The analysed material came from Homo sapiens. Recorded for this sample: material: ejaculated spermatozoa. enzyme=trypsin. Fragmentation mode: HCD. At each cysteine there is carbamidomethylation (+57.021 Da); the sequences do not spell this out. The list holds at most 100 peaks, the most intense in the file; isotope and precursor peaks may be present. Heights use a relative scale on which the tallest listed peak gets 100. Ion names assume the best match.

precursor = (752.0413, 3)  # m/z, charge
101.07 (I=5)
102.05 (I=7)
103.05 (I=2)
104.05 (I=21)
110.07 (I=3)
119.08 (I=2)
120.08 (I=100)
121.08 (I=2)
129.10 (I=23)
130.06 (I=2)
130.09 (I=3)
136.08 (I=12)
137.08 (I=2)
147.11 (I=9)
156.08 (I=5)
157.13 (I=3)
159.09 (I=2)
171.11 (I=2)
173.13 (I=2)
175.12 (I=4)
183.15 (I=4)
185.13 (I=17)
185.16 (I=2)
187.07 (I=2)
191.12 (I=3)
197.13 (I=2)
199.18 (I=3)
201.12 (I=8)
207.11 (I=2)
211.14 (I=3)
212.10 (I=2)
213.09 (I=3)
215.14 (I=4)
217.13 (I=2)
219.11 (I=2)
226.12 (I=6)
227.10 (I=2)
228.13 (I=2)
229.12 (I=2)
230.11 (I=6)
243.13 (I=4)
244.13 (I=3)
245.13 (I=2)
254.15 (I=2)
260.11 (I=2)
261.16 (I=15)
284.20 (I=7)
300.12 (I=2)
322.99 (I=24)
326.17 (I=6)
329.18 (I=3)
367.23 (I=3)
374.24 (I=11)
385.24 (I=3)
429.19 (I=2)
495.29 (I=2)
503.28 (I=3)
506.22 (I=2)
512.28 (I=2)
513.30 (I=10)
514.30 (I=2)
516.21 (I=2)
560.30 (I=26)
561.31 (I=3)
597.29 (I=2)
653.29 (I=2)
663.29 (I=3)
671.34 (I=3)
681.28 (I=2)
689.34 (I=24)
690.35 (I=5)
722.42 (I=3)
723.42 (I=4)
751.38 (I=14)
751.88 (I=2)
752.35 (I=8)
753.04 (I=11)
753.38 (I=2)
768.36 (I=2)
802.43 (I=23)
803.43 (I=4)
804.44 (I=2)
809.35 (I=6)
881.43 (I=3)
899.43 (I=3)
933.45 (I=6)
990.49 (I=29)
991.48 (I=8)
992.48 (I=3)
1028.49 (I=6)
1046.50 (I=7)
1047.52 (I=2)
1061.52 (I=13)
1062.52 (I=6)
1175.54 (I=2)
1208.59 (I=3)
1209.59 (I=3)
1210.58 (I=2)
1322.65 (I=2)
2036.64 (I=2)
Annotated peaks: 147.11 [y1 +K]; 261.16 [y2 +N]; 374.24 [y3 +L]; 503.28 [y4 +E]; 560.30 [y5 +G]; 689.34 [y6 +E]; 802.43 [y7 +L]; 990.49 [y9 +GM]; 1061.52 [y10 +A]; 1208.59 [y11 +F]; 185.13 [b2 +LA]; 284.20 [b3 +V]; 385.24 [b4 +T]; 513.30 [b5 +Q]; 899.43 [b9]; 1046.50 [b10 +F]; 129.10 [y1-18]; 130.09 [y1-17]; 244.13 [y2-17]; 671.34 [y6-18]; 367.23 [b4-18]; 495.29 [b5-18]; 881.43 [b9-18]; 1028.49 [b10-18]; 157.13 [a2]; 171.11 [internal-AV]; 173.13 [internal-VT-28]; 187.07 [internal-EG]; 191.12 [internal-FA-28]; 201.12 [internal-VT]; 212.10 [internal-TQ-18]; 213.09 [internal-PN[Deamidated]]; 215.14 [internal-LE-28]; 219.11 [internal-FA]; 226.12 [internal-QP]; 228.13 [internal-LN]; 230.11 [internal-TQ]; 243.13 [internal-LE]; 245.13 [internal-ML]; 260.11 [internal-AGM]; 300.12 [internal-PN[Deamidated]S]; 329.18 [internal-VTQ]; 429.19 [internal-LEGE]; 681.28 [internal-PN[Deamidated]SSFF]; 101.07 [immonium Q]; 102.05 [immonium E]; 104.05 [immonium M]; 120.08 [immonium F]; 121.08 [immonium F isotope]; 514.30 [b5 isotope]; 561.31 [y5 isotope]; 690.35 [y6 isotope]; 803.43 [y7 isotope]; 804.44 [y7 2nd isotope]; 991.48 [y9 isotope]; 992.48 [y9 2nd isotope]; 1209.59 [y11 isotope]
Best candidate: LAVTQPN[Deamidated]SSFFAGMLEGELNK (99%)
PTMs: deamidation on N7
Molecular formula: C100H156N24O33S
Matched intensity: 73%
Bond coverage: 15 of 20
Protein: Fibronectin type III domain-containing protein 8 (FNDC8, Q8TC99)
Location: 100-120
Order not shown by the fragments: L1-A2, P6-S9, G13-M14